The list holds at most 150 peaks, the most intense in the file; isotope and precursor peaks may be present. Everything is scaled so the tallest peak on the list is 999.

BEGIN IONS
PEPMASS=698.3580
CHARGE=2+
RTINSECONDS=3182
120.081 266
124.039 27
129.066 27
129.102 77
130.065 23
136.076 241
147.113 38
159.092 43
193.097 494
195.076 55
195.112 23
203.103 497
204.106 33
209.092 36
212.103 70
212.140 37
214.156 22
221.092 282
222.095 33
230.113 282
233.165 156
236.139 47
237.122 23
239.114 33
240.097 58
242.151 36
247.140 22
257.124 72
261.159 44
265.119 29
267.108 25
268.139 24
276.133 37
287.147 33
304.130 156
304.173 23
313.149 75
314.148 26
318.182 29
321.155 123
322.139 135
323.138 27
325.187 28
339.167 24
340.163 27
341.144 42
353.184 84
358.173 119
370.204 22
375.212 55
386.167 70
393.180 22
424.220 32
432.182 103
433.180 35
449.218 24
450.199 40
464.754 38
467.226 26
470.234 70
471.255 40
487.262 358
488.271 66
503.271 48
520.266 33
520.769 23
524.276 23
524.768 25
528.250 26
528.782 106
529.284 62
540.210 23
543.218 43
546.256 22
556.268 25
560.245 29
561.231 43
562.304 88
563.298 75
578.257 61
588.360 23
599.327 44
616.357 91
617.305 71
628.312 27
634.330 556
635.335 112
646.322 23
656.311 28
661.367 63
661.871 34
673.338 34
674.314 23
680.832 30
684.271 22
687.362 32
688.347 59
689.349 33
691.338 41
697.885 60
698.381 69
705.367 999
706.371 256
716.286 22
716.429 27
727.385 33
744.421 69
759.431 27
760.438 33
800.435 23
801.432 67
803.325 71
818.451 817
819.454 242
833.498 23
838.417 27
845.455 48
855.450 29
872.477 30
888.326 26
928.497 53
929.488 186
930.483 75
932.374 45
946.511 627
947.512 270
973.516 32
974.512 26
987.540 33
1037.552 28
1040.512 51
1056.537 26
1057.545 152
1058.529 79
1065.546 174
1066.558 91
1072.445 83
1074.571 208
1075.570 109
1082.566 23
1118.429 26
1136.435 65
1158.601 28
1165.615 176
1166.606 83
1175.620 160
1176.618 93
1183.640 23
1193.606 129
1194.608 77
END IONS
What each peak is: y2 (203.10), y4 (487.26), y5 (634.33), y6 (705.37), y6++ (353.18), y7 (818.45), y8 (946.51), y9 (1074.57), y10 (1175.62), b2 (221.09), b3 (322.14), b4 (450.20), b5 (578.26), b6 (691.34), b9 (1065.55), b10 (1193.61), y3-H2O (313.15), y4-NH3 (470.23), y5-NH3 (617.31), y6-H2O (687.36), y6-NH3 (688.35), y7-H2O (800.44), y7-NH3 (801.43), y8-H2O (928.50), y8-NH3 (929.49), y8-H2O++ (464.75), y9-NH3 (1057.55), y9-H2O++ (528.78), b3-H2O (304.13), b5-H2O (560.25), b5-NH3 (561.23), b6-NH3 (674.31), b9-H2O++ (524.28), b9-NH3++ (524.77), a2 (193.10), a9 (1037.55), a10 (1165.62), TQ-H2O internal (212.10), QL-CO internal (214.16), TQ internal (230.11), YT-CO internal (237.12), QL internal (242.15), QQ internal (257.12), YT internal (265.12), TQQ-H2O internal (340.16), TQQ internal (358.17), AFR internal (375.21), YTQ internal (393.18), TQQL internal (471.26), AFRQ internal (503.27), F immonium (120.08), Y immonium (136.08), y2 isotope (204.11), b2 isotope (222.10), b3 isotope (323.14), y9-H2O++ isotope (529.28), y5 isotope (635.34), y6-NH3 isotope (689.35), y6 isotope (706.37), y7 isotope (819.45), y8 isotope (947.51), b9 isotope (1066.56), y9 isotope (1075.57), y10 isotope (1176.62), b10 isotope (1194.61)
Proposed sequence: GYTQQLAFRQPS (99%)
Modifications: none; Calculated monoisotopic mass: 1394.6943 Da; Precursor mass error: +5.1 ppm; Explained intensity: 73%; Bonds covered: 9 of 11; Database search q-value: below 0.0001; Protein: Complement C3 (C3, P01024); Protein positions: 1052-1063; Organism: Homo sapiens; Neutral mass: 1394.701 Da; Order taken from the database: G1-Y2, P11-S12

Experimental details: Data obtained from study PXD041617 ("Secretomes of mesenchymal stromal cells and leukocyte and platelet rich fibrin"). The sample was prepared from Homo sapiens. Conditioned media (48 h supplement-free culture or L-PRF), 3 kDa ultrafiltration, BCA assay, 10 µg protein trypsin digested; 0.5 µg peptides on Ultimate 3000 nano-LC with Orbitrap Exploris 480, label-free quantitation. Sample conditions: material: L-PRF conditioned medium; extract: conditioned medium, 3 kDa ultrafiltration. Protease: trypsin. Fragmentation mode: HCD.